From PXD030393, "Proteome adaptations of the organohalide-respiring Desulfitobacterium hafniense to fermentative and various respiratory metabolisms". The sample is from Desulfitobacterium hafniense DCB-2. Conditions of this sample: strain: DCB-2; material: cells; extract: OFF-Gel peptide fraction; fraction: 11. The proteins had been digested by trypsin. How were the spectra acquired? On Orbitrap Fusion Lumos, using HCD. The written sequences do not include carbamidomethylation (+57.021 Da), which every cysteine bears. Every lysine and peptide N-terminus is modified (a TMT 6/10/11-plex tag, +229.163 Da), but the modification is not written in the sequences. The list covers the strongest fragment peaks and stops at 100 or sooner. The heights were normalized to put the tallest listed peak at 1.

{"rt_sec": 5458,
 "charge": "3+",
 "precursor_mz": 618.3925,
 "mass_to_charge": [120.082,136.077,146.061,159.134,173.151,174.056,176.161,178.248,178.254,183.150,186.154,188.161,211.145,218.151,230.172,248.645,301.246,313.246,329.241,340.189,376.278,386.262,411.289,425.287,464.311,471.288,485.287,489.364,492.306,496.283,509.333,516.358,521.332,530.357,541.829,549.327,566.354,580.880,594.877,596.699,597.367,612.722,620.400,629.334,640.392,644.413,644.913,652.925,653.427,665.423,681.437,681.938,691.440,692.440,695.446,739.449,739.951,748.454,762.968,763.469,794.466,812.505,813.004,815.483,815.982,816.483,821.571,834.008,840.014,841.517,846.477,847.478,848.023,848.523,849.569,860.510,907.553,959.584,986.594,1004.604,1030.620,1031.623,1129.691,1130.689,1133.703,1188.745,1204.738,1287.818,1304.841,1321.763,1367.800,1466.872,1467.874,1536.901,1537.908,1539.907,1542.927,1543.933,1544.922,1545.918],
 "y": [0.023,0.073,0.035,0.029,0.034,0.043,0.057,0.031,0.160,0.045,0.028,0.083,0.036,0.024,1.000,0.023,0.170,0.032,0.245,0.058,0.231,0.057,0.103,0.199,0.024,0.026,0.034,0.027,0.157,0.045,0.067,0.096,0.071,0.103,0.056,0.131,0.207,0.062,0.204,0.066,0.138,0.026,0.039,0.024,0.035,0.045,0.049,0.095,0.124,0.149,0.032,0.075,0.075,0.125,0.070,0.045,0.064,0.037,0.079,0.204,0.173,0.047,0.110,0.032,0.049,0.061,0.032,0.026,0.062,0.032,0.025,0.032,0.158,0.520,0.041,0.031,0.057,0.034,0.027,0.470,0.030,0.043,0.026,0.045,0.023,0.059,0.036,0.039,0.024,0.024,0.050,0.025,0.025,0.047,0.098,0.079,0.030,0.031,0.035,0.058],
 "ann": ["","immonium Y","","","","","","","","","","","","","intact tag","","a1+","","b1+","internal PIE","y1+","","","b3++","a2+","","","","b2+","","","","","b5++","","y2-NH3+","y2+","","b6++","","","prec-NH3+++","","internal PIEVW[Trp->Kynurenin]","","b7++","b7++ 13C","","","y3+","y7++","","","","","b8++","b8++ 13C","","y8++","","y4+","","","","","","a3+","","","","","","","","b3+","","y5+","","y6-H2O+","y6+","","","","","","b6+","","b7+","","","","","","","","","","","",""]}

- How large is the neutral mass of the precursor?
  It is 1852.156 Da, since (m/z − 1.00728) × 3 gives that value.

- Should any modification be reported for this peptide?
  Yes, it carries oxidation to kynurenine on W8.

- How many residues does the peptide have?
  The peptide is 9 residues long.

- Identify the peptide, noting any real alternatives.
  VYKPIEVW[Trp->Kynurenin]K
Assignment confidence: high
Competing matches: n/a